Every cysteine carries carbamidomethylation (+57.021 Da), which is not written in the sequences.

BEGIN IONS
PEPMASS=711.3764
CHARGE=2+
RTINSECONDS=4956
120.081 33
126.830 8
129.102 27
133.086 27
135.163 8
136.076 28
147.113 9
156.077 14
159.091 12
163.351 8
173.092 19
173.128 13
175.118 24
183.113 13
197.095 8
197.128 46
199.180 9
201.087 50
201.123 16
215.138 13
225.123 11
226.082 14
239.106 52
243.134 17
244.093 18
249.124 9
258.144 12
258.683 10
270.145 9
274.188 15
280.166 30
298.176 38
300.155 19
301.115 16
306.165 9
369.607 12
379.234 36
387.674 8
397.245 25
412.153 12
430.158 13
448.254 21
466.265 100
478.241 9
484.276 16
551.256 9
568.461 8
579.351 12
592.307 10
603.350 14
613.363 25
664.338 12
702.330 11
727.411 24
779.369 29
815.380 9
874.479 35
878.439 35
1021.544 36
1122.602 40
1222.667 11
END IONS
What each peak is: 120.08 = immonium F | 173.09 = a2 | 175.12 = y1 | 201.09 = b2 | 300.16 = b3 | 613.36 = y5 | 727.41 = y6 | 874.48 = y7 | 1021.54 = y8 | 1122.60 = y9
Likeliest peptide: AEVTFFNPVIER (99%)
Molecular formula: C66H100N16O19
Precursor mass error: +2.2 ppm
Intensity explained: 25%
Bond coverage: 7 of 11
Protein: Serine/threonine-protein kinase N2 (PKN2, Q16513)
Location: 474-485
Taxon: Homo sapiens
Order not shown by the fragments: A1-E2, P8-E11

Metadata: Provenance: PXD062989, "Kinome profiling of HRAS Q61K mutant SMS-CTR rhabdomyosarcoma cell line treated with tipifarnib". The sample derives from Homo sapiens. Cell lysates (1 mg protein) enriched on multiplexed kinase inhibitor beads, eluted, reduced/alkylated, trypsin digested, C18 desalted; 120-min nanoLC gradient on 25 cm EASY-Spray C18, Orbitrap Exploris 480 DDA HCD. Sample conditions: strain: SMS-CTR; material: rhabdomyosarcoma cell line; genotype: HRAS Q61K mutant; extract: multiplexed kinase inhibitor bead enrichment. Enzyme used for proteolysis: trypsin. Fragmentation type: HCD.